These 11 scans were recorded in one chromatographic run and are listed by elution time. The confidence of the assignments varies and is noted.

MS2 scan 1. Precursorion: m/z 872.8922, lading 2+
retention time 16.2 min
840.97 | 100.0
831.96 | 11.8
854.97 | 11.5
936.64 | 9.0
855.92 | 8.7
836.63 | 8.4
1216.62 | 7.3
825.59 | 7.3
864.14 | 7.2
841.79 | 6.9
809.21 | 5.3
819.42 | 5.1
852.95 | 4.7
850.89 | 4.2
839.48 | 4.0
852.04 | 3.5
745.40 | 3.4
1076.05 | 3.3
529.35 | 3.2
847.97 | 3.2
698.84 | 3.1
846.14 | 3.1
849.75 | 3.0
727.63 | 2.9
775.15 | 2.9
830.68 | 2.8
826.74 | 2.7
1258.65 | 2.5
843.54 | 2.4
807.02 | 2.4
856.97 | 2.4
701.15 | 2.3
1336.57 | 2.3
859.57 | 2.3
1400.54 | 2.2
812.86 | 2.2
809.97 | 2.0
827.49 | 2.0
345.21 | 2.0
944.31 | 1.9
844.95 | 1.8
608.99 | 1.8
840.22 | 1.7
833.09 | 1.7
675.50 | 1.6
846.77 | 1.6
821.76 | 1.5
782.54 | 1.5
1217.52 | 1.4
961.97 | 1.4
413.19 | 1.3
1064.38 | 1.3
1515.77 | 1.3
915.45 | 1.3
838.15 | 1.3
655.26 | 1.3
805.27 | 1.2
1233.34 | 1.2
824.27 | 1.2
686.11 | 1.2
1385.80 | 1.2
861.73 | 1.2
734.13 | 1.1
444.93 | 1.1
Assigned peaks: 936.64 [b6], 809.21 [y7], 1400.54 [y12]
Call: [TMT6plex]-DFTNNDM[Oxidation]NQGTSR
Est. probability: 90%
Elemental formula: C66[13C]4H110N21[15N]O28S; Precursor mass error: +0.8 ppm; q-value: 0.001; Neutral mass: 1743.770 Da; Stretches of unproven order: F2-D6, M7-R13

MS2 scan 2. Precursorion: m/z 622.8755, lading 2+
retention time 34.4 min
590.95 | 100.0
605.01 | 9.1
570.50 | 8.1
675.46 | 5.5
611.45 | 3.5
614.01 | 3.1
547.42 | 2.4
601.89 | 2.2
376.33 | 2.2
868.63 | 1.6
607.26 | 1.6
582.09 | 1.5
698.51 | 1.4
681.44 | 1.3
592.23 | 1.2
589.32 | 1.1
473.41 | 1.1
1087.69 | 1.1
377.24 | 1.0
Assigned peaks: 570.50 [y3], 675.46 [b4], 614.01 [precursor-H2O^2], 547.42 [b3], 376.33 [y1], 473.41 [y2]
Call: [TMT6plex]-M[Oxidation]GIQPPK[TMT6plex]
Est. probability: 80%
Next best: [TMT6plex]-M[Oxidation]GLQPPK[TMT6plex] (5%)
Neutral mass: 1243.736 Da

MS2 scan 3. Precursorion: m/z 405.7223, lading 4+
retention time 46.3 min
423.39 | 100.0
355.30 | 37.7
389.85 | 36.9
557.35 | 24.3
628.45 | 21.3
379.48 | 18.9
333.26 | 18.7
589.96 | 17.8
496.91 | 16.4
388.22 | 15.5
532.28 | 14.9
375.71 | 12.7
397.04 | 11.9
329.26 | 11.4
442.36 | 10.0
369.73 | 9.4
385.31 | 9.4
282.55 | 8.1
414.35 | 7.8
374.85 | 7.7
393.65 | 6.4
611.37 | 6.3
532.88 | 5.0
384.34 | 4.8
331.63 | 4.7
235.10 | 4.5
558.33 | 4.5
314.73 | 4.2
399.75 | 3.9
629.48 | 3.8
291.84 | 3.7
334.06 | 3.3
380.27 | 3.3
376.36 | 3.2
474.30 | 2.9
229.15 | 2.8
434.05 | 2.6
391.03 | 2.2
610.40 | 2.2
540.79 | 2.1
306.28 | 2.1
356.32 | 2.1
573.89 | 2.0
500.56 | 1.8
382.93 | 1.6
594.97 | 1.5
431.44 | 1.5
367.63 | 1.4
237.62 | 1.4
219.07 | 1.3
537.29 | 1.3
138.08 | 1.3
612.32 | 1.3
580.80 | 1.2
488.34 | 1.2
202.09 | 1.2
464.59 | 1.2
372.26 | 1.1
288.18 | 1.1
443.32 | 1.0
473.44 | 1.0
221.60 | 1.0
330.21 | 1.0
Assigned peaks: 423.39 [y6^2], 355.30 [y8^3], 557.35 [b3], 628.45 [b4], 379.48 [b5-H2O^2], 589.96 [y9^2], 496.91 [y7^2], 388.22 [b5^2], 532.28 [y8^2], 329.26 [b1], 442.36 [b2], 282.55 [y6^3], 374.85 [y5^2], 611.37 [y4], 558.33 [b3+i], 629.48 [b4+i], 474.30 [y3], 610.40 [b4-H2O], 612.32 [y4+i], 443.32 [b2+i]
Call: [TMT6plex]-VLDAM[Oxidation]PHHWIR
Est. probability: 99%
Elemental formula: C71[13C]4H115N20[15N]O17S; Precursor mass error: -0.3 ppm; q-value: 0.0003; Neutral mass: 1618.860 Da; Stretches of unproven order: W9-R11

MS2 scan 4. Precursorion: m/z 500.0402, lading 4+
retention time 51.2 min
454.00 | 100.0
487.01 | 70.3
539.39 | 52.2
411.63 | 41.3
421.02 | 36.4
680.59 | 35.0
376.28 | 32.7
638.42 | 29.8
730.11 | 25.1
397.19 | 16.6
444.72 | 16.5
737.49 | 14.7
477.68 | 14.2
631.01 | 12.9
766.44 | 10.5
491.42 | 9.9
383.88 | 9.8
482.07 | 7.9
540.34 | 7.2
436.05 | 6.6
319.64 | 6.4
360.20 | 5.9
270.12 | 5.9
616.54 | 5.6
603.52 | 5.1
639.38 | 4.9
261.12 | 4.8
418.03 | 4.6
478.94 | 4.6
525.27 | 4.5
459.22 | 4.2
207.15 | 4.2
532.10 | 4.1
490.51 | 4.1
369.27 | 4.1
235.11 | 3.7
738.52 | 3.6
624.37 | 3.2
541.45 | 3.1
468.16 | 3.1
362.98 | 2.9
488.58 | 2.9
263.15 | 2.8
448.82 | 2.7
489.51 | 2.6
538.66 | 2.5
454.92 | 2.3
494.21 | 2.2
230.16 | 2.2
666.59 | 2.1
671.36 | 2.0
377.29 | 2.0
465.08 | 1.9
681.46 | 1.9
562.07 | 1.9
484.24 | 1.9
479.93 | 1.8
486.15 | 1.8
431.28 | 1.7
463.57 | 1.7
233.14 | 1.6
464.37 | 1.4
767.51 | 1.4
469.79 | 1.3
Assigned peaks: 454.00 [y9^3 or b10^3], 487.01 [b11^3], 539.39 [y2], 411.63 [y8^3], 421.02 [b9^3], 680.59 [y9^2 or b10^2], 376.28 [y1], 638.42 [y3 or b4], 730.11 [b11^2], 737.49 [y4], 631.01 [b9^2], 766.44 [b5], 383.88 [b5^2], 616.54 [y8^2], 525.27 [b3], 738.52 [y4+i], 377.29 [y1+i], 767.51 [b5+i]
Call: [TMT6plex]-ASHLQPHPYVVYK[TMT6plex]
Est. probability: 99%
Elemental formula: C89[13C]8H147N21[15N]2O22; Precursor mass error: +0.8 ppm; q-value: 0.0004; Neutral mass: 1996.132 Da; Stretches of unproven order: A1-H3, L4-Q5, P6-Y9

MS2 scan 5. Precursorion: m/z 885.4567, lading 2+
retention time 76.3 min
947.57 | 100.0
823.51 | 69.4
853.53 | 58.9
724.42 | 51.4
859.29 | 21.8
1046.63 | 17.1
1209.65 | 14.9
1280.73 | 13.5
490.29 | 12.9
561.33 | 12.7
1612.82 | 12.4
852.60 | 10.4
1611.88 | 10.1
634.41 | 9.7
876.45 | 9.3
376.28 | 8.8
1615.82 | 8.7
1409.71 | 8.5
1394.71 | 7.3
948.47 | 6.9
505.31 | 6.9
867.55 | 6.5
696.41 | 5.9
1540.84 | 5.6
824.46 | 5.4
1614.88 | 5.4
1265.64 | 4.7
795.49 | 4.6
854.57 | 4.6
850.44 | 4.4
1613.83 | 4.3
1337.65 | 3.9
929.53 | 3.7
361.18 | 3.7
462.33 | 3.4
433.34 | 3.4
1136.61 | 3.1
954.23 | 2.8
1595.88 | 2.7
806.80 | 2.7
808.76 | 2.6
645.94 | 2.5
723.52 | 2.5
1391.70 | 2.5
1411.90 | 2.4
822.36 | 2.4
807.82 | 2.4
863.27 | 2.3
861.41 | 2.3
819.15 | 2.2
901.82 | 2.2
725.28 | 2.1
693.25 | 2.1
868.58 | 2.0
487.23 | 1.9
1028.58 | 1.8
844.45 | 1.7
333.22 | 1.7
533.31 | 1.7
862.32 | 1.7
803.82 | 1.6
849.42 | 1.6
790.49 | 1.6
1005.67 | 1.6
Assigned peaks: 947.57 [y6], 823.51 [b5], 724.42 [b4], 1046.63 [y7], 1209.65 [y8], 1280.73 [y9], 490.29 [b2], 561.33 [b3], 634.41 [y3], 876.45 [precursor-H2O^2], 376.28 [y1], 1409.71 [y10], 1394.71 [b10], 948.47 [y6+i], 505.31 [y2], 696.41 [a4], 824.46 [b5+i], 1265.64 [b9], 795.49 [a5], 850.44 [y5], 929.53 [y6-H2O], 361.18 [b1], 462.33 [a2], 1136.61 [b8], 1391.70 [y10-H2O], 725.28 [b4+i], 1028.58 [y7-H2O], 333.22 [a1], 533.31 [a3]
Call: [TMT6plex]-MEAYVPSEEEK[TMT6plex]
Est. probability: 99%
Elemental formula: C72[13C]8H126N14[15N]2O26S; Precursor mass error: +1.7 ppm; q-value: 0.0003; Neutral mass: 1768.899 Da; Stretches of unproven order: S7-E8

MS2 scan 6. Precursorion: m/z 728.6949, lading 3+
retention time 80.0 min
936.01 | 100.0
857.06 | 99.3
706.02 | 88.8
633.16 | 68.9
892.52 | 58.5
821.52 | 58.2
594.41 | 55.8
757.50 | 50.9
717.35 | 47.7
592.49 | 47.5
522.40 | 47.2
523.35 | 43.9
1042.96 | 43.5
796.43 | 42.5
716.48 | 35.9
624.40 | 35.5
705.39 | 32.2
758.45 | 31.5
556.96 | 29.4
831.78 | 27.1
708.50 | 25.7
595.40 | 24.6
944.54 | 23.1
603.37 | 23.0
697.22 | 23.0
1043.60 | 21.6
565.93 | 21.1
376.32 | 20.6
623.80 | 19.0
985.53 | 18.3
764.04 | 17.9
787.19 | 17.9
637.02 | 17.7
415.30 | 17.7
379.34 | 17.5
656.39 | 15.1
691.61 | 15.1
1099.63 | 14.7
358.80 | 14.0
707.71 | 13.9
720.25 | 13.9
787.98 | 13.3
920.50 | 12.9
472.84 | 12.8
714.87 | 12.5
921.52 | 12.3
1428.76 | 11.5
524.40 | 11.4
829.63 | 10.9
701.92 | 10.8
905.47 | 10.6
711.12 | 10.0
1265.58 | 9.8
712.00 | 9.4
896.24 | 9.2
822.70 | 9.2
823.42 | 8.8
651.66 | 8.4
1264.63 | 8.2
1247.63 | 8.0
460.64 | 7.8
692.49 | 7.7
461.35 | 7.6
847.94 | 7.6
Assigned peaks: 633.16 [b9^2], 594.41 [y3], 757.50 [y4], 705.39 [b10-H2O^2], 758.45 [y4+i], 831.78 [b12^2], 595.40 [y3+i], 376.32 [y1], 623.80 [b9-H2O^2], 787.19 [b11-H2O^2], 379.34 [y4^2], 691.61 [b4], 920.50 [y5], 896.24 [b13-H2O^2], 1264.63 [b9], 1247.63 [b9-NH3], 460.64 [y5^2], 692.49 [b4+i]
Call: [TMT6plex]-LAYNENDNTYYAM[Oxidation]K[TMT6plex]
Est. probability: 90%
Elemental formula: C91[13C]8H148N20[15N]2O31S; Precursor mass error: +0.8 ppm; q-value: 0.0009; Neutral mass: 2183.063 Da; Stretches of unproven order: L1-N4, E5-T9

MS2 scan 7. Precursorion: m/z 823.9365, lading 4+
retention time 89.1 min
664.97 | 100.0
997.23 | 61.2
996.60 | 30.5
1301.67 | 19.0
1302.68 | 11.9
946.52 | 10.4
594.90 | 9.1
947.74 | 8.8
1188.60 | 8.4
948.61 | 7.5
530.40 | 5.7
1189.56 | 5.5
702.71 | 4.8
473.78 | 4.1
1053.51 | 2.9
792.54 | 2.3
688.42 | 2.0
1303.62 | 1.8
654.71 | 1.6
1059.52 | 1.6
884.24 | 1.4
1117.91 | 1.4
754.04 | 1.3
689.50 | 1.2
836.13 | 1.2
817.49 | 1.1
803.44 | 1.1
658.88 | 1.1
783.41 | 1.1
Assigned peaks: 664.97 [y17^3], 996.60 [y17^2], 1301.67 [b9], 1302.68 [b9+i], 946.52 [b6], 594.90 [b8^2], 1188.60 [b8], 530.40 [b7^2], 1189.56 [b8+i], 702.71 [y18^3], 473.78 [b6^2], 1053.51 [y18^2], 688.42 [b4], 1059.52 [b7]
Call: [TMT6plex]-EAEEEELEIPPQYQAGGSGIHRPVAK[TMT6plex]
Est. probability: 90%
Elemental formula: C139[13C]8H232N36[15N]2O47; Precursor mass error: +0.8 ppm; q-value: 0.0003; Neutral mass: 3291.717 Da; Stretches of unproven order: E1-E4, P10-K26

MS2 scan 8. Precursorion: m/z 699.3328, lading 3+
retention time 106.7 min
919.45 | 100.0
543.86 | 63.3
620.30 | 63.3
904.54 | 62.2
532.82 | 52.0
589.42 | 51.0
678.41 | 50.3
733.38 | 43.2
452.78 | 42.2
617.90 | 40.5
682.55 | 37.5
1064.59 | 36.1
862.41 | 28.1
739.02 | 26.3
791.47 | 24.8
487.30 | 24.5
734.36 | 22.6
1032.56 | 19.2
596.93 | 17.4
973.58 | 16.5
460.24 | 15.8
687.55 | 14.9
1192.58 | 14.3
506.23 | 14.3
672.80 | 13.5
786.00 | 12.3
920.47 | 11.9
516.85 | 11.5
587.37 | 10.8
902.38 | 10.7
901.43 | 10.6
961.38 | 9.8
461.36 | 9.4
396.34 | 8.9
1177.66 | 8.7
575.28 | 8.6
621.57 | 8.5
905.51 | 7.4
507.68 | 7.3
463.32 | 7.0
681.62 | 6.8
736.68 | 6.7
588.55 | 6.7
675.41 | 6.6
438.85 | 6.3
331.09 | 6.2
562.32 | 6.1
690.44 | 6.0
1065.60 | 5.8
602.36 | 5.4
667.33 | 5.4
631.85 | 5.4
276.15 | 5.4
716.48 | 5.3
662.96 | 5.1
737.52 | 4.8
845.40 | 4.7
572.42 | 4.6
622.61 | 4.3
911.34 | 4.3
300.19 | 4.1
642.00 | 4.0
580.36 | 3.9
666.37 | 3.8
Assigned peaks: 919.45 [y8], 620.30 [y5], 904.54 [b6], 532.82 [b7^2], 589.42 [b8^2], 733.38 [y6], 452.78 [b6^2], 617.90 [b9^2], 682.55 [b10^2], 1064.59 [b7], 862.41 [y7], 739.02 [b11^2], 791.47 [b5], 1032.56 [y9], 596.93 [y10^2], 460.24 [a2 or y8^2], 1192.58 [y10], 506.23 [y4], 672.80 [y12-H2O^2], 920.47 [y8+i], 516.85 [y9^2], 587.37 [b3], 902.38 [y8-NH3 or b14-H2O^2], 901.43 [y8-H2O], 961.38 [b15^2], 396.34 [b5^2], 1177.66 [b8], 905.51 [b6+i], 1065.60 [b7+i], 602.36 [y5-H2O], 276.15 [y2], 845.40 [y7-NH3], 580.36 [b8-H2O^2]
Call: [TMT6plex]-EEVM[Oxidation]GLC[Carbamidomethyl]IGELNDDTR
Est. probability: 99%
Elemental formula: C82[13C]4H143N22[15N]O33S2; Precursor mass error: +0.1 ppm; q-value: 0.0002; Neutral mass: 2094.977 Da; Stretches of unproven order: E1-V3, M4-G5

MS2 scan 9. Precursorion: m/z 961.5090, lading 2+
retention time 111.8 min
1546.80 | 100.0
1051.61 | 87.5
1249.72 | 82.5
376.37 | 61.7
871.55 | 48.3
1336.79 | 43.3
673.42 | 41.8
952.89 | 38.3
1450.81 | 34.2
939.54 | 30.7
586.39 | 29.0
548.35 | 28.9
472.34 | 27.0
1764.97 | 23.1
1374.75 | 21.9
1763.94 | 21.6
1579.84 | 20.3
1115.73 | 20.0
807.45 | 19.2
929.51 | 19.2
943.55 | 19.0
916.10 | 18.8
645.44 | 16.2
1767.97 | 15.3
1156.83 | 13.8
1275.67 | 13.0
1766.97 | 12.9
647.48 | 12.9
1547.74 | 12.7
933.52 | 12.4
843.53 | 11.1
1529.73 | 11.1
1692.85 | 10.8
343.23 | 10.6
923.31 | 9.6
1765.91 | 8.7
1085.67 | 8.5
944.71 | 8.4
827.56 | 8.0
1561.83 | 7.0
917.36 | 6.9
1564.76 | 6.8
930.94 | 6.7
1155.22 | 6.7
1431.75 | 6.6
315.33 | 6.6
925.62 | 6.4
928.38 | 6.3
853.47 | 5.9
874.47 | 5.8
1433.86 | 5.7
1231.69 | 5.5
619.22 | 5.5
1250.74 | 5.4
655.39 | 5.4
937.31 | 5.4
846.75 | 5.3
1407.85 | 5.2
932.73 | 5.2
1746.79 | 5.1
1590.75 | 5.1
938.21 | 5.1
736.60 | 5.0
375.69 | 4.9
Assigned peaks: 1546.80 [b12], 1051.61 [y7], 1249.72 [y9], 376.37 [y1], 871.55 [b6], 1336.79 [y10], 673.42 [b4], 952.89 [precursor-H2O^2], 1450.81 [y11], 586.39 [b3], 548.35 [y3], 472.34 [b2], 1374.75 [b10], 1579.84 [y12], 1115.73 [b8], 807.45 [y5], 645.44 [a4], 1275.67 [b9], 647.48 [y4], 1547.74 [b12+i], 843.53 [a6], 1529.73 [b12-NH3], 343.23 [b1], 1561.83 [y12-H2O], 1431.75 [b11], 315.33 [a1], 853.47 [b6-H2O], 1433.86 [y11-NH3], 1231.69 [y9-H2O], 1250.74 [y9+i], 655.39 [b4-H2O]
Call: [TMT6plex]-IENSPTPFC[Carbamidomethyl]VGDK[TMT6plex]
Est. probability: 99%
Elemental formula: C79[13C]8H138N18[15N]2O26S; Precursor mass error: +0.7 ppm; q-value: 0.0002; Neutral mass: 1921.003 Da; Stretches of unproven order: P5-T6, P7-F8

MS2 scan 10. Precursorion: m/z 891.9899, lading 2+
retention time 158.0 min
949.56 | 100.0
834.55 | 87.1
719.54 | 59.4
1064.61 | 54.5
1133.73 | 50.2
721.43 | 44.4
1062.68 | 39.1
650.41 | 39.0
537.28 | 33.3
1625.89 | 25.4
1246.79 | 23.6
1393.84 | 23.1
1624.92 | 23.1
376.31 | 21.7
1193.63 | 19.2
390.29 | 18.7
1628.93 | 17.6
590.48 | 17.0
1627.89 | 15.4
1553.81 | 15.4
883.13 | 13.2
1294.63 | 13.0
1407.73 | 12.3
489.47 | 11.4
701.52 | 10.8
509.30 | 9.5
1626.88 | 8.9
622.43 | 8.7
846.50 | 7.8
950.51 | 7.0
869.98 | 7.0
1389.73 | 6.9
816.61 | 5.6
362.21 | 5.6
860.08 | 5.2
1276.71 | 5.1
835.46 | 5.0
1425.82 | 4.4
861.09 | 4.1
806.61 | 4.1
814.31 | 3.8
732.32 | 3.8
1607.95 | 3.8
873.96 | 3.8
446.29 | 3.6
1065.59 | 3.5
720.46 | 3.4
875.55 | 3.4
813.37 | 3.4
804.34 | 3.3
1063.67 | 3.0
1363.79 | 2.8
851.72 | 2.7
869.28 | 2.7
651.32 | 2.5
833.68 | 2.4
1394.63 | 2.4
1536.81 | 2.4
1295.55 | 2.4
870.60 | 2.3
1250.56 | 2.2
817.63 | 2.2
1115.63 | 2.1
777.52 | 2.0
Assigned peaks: 949.56 [y6], 834.55 [y5], 719.54 [y4], 1064.61 [b7], 1133.73 [y8], 721.43 [b4], 1062.68 [y7], 650.41 [b3], 537.28 [b2], 1246.79 [y9], 1393.84 [y10], 376.31 [y1], 1193.63 [b8], 390.29 [b1], 590.48 [y3], 883.13 [precursor-H2O^2], 1294.63 [b9], 1407.73 [b10], 489.47 [y2], 701.52 [y4-H2O], 509.30 [a2], 622.43 [a3], 950.51 [y6+i], 1389.73 [b10-H2O], 362.21 [a1], 1276.71 [b9-H2O], 835.46 [y5+i], 806.61 [a5], 1065.59 [b7+i], 720.46 [y4+i], 1063.67 [y7+i], 651.32 [b3+i], 1295.55 [b9+i], 1115.63 [y8-H2O]
Call: [TMT6plex]-C[Carbamidomethyl]FLALDDETLK[TMT6plex]
Est. probability: 99%
Elemental formula: C74[13C]8H133N15[15N]2O24S; Precursor mass error: +0.7 ppm; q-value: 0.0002; Neutral mass: 1781.965 Da; Stretches of unproven order: none

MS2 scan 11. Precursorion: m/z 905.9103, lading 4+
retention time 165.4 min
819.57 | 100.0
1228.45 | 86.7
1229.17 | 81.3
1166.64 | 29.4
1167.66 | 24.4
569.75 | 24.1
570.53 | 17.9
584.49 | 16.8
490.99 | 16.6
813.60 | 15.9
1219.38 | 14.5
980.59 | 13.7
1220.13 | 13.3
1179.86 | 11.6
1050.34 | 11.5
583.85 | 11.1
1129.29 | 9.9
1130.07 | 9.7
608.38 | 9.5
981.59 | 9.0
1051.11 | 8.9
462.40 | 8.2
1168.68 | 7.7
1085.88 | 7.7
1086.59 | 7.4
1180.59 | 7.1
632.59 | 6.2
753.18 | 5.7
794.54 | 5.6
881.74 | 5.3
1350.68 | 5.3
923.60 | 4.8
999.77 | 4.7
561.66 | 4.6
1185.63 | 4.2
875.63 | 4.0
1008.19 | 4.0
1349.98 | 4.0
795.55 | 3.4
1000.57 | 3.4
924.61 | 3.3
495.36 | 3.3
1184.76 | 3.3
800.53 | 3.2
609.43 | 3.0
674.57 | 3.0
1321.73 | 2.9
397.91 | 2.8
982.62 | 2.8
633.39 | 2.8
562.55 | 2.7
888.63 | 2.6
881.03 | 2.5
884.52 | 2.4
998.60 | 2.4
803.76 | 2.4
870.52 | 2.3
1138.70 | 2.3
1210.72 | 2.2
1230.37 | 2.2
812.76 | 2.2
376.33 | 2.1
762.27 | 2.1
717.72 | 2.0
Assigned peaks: 819.57 [y6], 1228.45 [y22^2], 1166.64 [b7], 1167.66 [b7+i], 490.99 [b6^2], 1219.38 [y22-H2O^2 or y22-NH3^2], 980.59 [b6], 1179.86 [y21^2], 1050.34 [y18^2], 583.85 [b7^2], 1129.29 [y20^2], 608.38 [b3], 981.59 [b6+i], 462.40 [b5^2], 794.54 [b4], 923.60 [b5], 795.55 [b4+i], 924.61 [b5+i], 495.36 [b2], 609.43 [b3+i], 397.91 [b4^2], 884.52 [y15^2]
Call: [TMT6plex]-HQLWEGWPTSATDDSMC[Carbamidomethyl]LAESGLSYPC[Carbamidomethyl]HR
Est. probability: 99%
Elemental formula: C153[13C]4H231N42[15N]O50S3; Precursor mass error: -0.0 ppm; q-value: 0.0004; Neutral mass: 3619.612 Da; Stretches of unproven order: H1-Q2, S10-A11, T12-D14, S15-L23, S24-R29

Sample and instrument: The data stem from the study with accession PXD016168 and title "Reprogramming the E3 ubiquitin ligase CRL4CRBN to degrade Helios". The sample analysed here came from Homo sapiens. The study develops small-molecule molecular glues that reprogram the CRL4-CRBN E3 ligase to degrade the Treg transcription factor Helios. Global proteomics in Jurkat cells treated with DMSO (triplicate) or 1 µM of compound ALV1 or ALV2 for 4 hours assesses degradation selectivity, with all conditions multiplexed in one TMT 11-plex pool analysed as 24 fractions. Sample conditions: run type: fraction series; strain: Jurkat; material: cells; health: T-cell acute lymphoblastic leukemia cell line; time: 4 hours; tmt channels: vehicle (DMSO) x3, ALV1 1 µM, ALV2 1 µM; fraction: 22. The digestion used trypsin. Data were collected with CID fragmentation on Orbitrap Fusion Lumos. Fragment m/z values are accurate only to about 0.5.